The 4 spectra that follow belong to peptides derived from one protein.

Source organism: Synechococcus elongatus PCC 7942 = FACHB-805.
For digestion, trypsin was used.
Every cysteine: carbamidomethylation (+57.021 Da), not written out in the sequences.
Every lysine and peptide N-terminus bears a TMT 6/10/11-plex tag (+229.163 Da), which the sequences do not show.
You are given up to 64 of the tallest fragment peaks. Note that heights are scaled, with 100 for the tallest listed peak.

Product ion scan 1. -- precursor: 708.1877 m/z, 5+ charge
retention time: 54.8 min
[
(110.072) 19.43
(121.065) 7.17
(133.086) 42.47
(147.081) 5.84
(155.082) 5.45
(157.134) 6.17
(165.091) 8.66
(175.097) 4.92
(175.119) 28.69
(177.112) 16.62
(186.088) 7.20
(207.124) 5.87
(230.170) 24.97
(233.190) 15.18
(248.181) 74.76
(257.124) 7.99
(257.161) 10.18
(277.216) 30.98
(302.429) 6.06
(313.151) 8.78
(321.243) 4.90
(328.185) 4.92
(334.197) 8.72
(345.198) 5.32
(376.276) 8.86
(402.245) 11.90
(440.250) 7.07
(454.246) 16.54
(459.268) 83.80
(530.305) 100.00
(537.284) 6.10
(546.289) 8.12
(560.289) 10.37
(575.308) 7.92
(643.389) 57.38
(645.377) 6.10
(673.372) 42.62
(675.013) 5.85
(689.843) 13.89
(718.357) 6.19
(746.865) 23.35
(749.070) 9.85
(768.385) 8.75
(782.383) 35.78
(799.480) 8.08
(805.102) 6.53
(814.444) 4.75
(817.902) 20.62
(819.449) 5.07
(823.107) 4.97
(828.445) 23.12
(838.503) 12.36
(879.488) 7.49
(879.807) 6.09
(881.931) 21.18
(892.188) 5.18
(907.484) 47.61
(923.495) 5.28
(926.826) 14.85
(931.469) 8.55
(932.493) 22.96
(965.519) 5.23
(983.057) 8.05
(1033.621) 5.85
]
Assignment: DQSIPHPSTGEGGAAQVLIRPAAPGTGVIAGGAVR, probability 99%
Fragment annotation:
[
(110.072) 19.43 "imm. H"
(121.065) 7.17 "n/a"
(133.086) 42.47 "n/a"
(147.081) 5.84 "n/a"
(155.082) 5.45 "PG internal"
(157.134) 6.17 "n/a"
(165.091) 8.66 "n/a"
(175.097) 4.92 "n/a"
(175.119) 28.69 "y1"
(177.112) 16.62 "n/a"
(186.088) 7.20 "GGA internal"
(207.124) 5.87 "n/a"
(230.170) 24.97 "tag ion"
(233.190) 15.18 "n/a"
(248.181) 74.76 "n/a"
(257.124) 7.99 "GGAA internal"
(257.161) 10.18 "y2-17"
(277.216) 30.98 "n/a"
(302.429) 6.06 "n/a"
(313.151) 8.78 "PGTG internal"
(321.243) 4.90 "n/a"
(328.185) 4.92 "n/a"
(334.197) 8.72 "n/a"
(345.198) 5.32 "b1"
(376.276) 8.86 "n/a"
(402.245) 11.90 "y4"
(440.250) 7.07 "n/a"
(454.246) 16.54 "b6^2+"
(459.268) 83.80 "y5"
(530.305) 100.00 "y6"
(537.284) 6.10 "b8-18^2+"
(546.289) 8.12 "b8^2+"
(560.289) 10.37 "b3"
(575.308) 7.92 "n/a"
(643.389) 57.38 "y7"
(645.377) 6.10 "a4"
(673.372) 42.62 "b4"
(675.013) 5.85 "n/a"
(689.843) 13.89 "b11^2+"
(718.357) 6.19 "b12^2+"
(746.865) 23.35 "b13^2+"
(749.070) 9.85 "n/a"
(768.385) 8.75 "n/a"
(782.383) 35.78 "b14^2+"
(799.480) 8.08 "y9"
(805.102) 6.53 "n/a"
(814.444) 4.75 "n/a"
(817.902) 20.62 "b15^2+"
(819.449) 5.07 "n/a"
(823.107) 4.97 "n/a"
(828.445) 23.12 "b23^3+"
(838.503) 12.36 "y18^2+"
(879.488) 7.49 "a6"
(879.807) 6.09 "b25^3+"
(881.931) 21.18 "b16^2+"
(892.188) 5.18 "n/a"
(907.484) 47.61 "b6"
(923.495) 5.28 "n/a"
(926.826) 14.85 "n/a"
(931.469) 8.55 "b17^2+"
(932.493) 22.96 "b27^3+"
(965.519) 5.23 "b28^3+"
(983.057) 8.05 "n/a"
(1033.621) 5.85 "n/a"
]

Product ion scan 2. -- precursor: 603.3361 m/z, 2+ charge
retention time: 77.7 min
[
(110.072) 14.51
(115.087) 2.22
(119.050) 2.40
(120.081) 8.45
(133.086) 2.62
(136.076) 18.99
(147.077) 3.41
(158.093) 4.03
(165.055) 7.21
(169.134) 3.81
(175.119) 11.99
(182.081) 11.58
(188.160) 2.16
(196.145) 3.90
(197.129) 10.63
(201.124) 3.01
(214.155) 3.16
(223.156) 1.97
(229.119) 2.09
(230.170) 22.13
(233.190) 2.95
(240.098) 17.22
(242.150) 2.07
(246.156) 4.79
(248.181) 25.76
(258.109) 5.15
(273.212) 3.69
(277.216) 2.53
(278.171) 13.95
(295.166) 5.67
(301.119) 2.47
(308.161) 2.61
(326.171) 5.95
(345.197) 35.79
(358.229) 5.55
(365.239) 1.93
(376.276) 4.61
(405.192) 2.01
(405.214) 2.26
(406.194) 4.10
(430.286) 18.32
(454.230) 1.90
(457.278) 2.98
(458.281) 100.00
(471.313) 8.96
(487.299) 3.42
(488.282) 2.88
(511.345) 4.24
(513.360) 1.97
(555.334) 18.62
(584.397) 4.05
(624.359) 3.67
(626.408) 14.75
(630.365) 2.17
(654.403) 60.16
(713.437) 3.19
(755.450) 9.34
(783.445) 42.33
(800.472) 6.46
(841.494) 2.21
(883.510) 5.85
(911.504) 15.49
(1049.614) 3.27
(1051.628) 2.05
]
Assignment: DIPVEQLY, probability 99%
Fragment annotation:
[
(110.072) 14.51 "n/a"
(115.087) 2.22 "n/a"
(119.050) 2.40 "n/a"
(120.081) 8.45 "n/a"
(133.086) 2.62 "n/a"
(136.076) 18.99 "imm. Y"
(147.077) 3.41 "n/a"
(158.093) 4.03 "n/a"
(165.055) 7.21 "n/a"
(169.134) 3.81 "PV-28 internal"
(175.119) 11.99 "n/a"
(182.081) 11.58 "y1"
(188.160) 2.16 "n/a"
(196.145) 3.90 "n/a"
(197.129) 10.63 "PV internal"
(201.124) 3.01 "VE-28 internal"
(214.155) 3.16 "QL-28 internal"
(223.156) 1.97 "n/a"
(229.119) 2.09 "VE internal"
(230.170) 22.13 "tag ion"
(233.190) 2.95 "n/a"
(240.098) 17.22 "EQ-18 internal"
(242.150) 2.07 "QL internal"
(246.156) 4.79 "n/a"
(248.181) 25.76 "n/a"
(258.109) 5.15 "EQ internal"
(273.212) 3.69 "n/a"
(277.216) 2.53 "n/a"
(278.171) 13.95 "n/a"
(295.166) 5.67 "y2"
(301.119) 2.47 "n/a"
(308.161) 2.61 "PVE-18 internal"
(326.171) 5.95 "PVE internal"
(345.197) 35.79 "b1"
(358.229) 5.55 "n/a"
(365.239) 1.93 "n/a"
(376.276) 4.61 "n/a"
(405.192) 2.01 "n/a"
(405.214) 2.26 "y3-18"
(406.194) 4.10 "y3-17"
(430.286) 18.32 "a2"
(454.230) 1.90 "PVEQ internal"
(457.278) 2.98 "n/a"
(458.281) 100.00 "b2"
(471.313) 8.96 "n/a"
(487.299) 3.42 "n/a"
(488.282) 2.88 "n/a"
(511.345) 4.24 "n/a"
(513.360) 1.97 "n/a"
(555.334) 18.62 "b3"
(584.397) 4.05 "n/a"
(624.359) 3.67 "n/a"
(626.408) 14.75 "a4"
(630.365) 2.17 "n/a"
(654.403) 60.16 "b4"
(713.437) 3.19 "n/a"
(755.450) 9.34 "a5"
(783.445) 42.33 "b5"
(800.472) 6.46 "n/a"
(841.494) 2.21 "n/a"
(883.510) 5.85 "a6"
(911.504) 15.49 "b6"
(1049.614) 3.27 "n/a"
(1051.628) 2.05 "n/a"
]
Likely co-fragmented peptide: QLIEQLEVHIQAR, 3+, precursor 602.69. Ions: y1 (175.119), y2 (246.156), b2 (471.313), y4 (487.299), b3 (584.397), y5 (624.359), b4 (713.437), b5 (841.494)

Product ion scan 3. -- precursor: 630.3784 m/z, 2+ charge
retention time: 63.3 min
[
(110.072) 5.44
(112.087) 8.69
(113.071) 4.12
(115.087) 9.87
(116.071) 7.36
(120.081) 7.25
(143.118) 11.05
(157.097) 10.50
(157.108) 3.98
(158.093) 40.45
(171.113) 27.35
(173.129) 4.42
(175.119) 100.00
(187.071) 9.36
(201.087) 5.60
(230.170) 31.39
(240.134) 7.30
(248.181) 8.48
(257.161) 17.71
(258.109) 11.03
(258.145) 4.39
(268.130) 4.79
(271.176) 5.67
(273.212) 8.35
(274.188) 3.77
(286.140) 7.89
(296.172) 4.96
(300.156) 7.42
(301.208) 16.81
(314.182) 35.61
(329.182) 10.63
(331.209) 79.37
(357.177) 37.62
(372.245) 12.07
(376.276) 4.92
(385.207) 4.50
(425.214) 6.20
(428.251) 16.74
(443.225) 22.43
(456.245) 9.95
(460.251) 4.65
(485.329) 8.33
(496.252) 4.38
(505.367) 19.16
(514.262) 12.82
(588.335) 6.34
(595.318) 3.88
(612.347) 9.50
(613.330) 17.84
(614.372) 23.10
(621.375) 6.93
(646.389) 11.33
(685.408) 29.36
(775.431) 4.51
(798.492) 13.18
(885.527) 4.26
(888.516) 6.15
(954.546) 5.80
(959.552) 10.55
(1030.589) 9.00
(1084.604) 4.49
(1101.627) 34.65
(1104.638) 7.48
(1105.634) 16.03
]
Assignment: AALEALSSLR, probability 99%
Fragment annotation:
[
(110.072) 5.44 "n/a"
(112.087) 8.69 "imm. R-17"
(113.071) 4.12 "n/a"
(115.087) 9.87 "n/a"
(116.071) 7.36 "n/a"
(120.081) 7.25 "n/a"
(143.118) 11.05 "n/a"
(157.097) 10.50 "n/a"
(157.108) 3.98 "y1-18"
(158.093) 40.45 "y1-17"
(171.113) 27.35 "n/a"
(173.129) 4.42 "n/a"
(175.119) 100.00 "y1"
(187.071) 9.36 "n/a"
(201.087) 5.60 "n/a"
(230.170) 31.39 "tag ion"
(240.134) 7.30 "n/a"
(248.181) 8.48 "n/a"
(257.161) 17.71 "n/a"
(258.109) 11.03 "n/a"
(258.145) 4.39 "n/a"
(268.130) 4.79 "n/a"
(271.176) 5.67 "y2-17"
(273.212) 8.35 "a1"
(274.188) 3.77 "n/a"
(286.140) 7.89 "n/a"
(296.172) 4.96 "n/a"
(300.156) 7.42 "n/a"
(301.208) 16.81 "b1"
(314.182) 35.61 "n/a"
(329.182) 10.63 "n/a"
(331.209) 79.37 "n/a"
(357.177) 37.62 "n/a"
(372.245) 12.07 "b2"
(376.276) 4.92 "n/a"
(385.207) 4.50 "ALEA internal"
(425.214) 6.20 "n/a"
(428.251) 16.74 "n/a"
(443.225) 22.43 "n/a"
(456.245) 9.95 "n/a"
(460.251) 4.65 "n/a"
(485.329) 8.33 "b3"
(496.252) 4.38 "n/a"
(505.367) 19.16 "n/a"
(514.262) 12.82 "n/a"
(588.335) 6.34 "n/a"
(595.318) 3.88 "n/a"
(612.347) 9.50 "n/a"
(613.330) 17.84 "n/a"
(614.372) 23.10 "b4"
(621.375) 6.93 "p-18^2+"
(646.389) 11.33 "y6"
(685.408) 29.36 "b5"
(775.431) 4.51 "y7"
(798.492) 13.18 "b6"
(885.527) 4.26 "b7"
(888.516) 6.15 "y8"
(954.546) 5.80 "b8-18"
(959.552) 10.55 "y9"
(1030.589) 9.00 "n/a"
(1084.604) 4.49 "n/a"
(1101.627) 34.65 "n/a"
(1104.638) 7.48 "n/a"
(1105.634) 16.03 "n/a"
]

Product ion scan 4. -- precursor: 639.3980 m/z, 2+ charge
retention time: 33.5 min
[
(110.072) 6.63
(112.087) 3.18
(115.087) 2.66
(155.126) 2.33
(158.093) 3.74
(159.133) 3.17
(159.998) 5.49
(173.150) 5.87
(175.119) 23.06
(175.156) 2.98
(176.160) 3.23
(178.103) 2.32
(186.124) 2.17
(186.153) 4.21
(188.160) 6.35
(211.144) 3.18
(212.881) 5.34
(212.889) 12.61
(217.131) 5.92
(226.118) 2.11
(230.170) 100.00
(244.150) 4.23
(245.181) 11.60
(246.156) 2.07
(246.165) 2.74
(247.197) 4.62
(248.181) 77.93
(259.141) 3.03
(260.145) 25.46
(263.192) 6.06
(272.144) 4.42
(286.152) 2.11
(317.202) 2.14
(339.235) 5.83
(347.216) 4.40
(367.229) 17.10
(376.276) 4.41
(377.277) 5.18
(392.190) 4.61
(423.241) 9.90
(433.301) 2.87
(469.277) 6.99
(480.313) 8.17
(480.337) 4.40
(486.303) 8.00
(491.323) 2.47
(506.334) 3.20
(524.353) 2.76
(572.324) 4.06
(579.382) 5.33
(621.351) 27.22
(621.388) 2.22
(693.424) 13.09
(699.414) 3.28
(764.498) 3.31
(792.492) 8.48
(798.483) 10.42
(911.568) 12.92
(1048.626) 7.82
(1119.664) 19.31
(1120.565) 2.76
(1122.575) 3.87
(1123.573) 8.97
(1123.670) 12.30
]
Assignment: HLVNVPLTR, probability 99%
Fragment annotation:
[
(110.072) 6.63 "imm. H"
(112.087) 3.18 "imm. R-17"
(115.087) 2.66 "n/a"
(155.126) 2.33 "n/a"
(158.093) 3.74 "y1-17"
(159.133) 3.17 "n/a"
(159.998) 5.49 "n/a"
(173.150) 5.87 "n/a"
(175.119) 23.06 "y1"
(175.156) 2.98 "n/a"
(176.160) 3.23 "n/a"
(178.103) 2.32 "n/a"
(186.124) 2.17 "n/a"
(186.153) 4.21 "n/a"
(188.160) 6.35 "n/a"
(211.144) 3.18 "n/a"
(212.881) 5.34 "n/a"
(212.889) 12.61 "n/a"
(217.131) 5.92 "n/a"
(226.118) 2.11 "n/a"
(230.170) 100.00 "tag ion"
(244.150) 4.23 "n/a"
(245.181) 11.60 "n/a"
(246.156) 2.07 "n/a"
(246.165) 2.74 "n/a"
(247.197) 4.62 "n/a"
(248.181) 77.93 "n/a"
(259.141) 3.03 "y2-17"
(260.145) 25.46 "n/a"
(263.192) 6.06 "n/a"
(272.144) 4.42 "n/a"
(286.152) 2.11 "n/a"
(317.202) 2.14 "n/a"
(339.235) 5.83 "a1"
(347.216) 4.40 "b4^2+"
(367.229) 17.10 "b1"
(376.276) 4.41 "n/a"
(377.277) 5.18 "n/a"
(392.190) 4.61 "n/a"
(423.241) 9.90 "n/a"
(433.301) 2.87 "n/a"
(469.277) 6.99 "y4-17"
(480.313) 8.17 "b2"
(480.337) 4.40 "n/a"
(486.303) 8.00 "y4"
(491.323) 2.47 "n/a"
(506.334) 3.20 "n/a"
(524.353) 2.76 "n/a"
(572.324) 4.06 "n/a"
(579.382) 5.33 "b3"
(621.351) 27.22 "n/a"
(621.388) 2.22 "n/a"
(693.424) 13.09 "b4"
(699.414) 3.28 "y6"
(764.498) 3.31 "a5"
(792.492) 8.48 "b5"
(798.483) 10.42 "y7"
(911.568) 12.92 "y8"
(1048.626) 7.82 "n/a"
(1119.664) 19.31 "n/a"
(1120.565) 2.76 "n/a"
(1122.575) 3.87 "n/a"
(1123.573) 8.97 "n/a"
(1123.670) 12.30 "n/a"
]

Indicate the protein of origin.
Small ribosomal subunit protein uS5 (rpsE, Q31L23).

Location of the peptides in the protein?
HLVNVPLTR (84-92), DQSIPHPSTGEGGAAQVLIRPAAPGTGVIAGGAVR (93-127), AALEALSSLR (154-163), DIPVEQLY (173-180).

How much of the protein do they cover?
Sequence coverage is 34% (62 of 180 residues).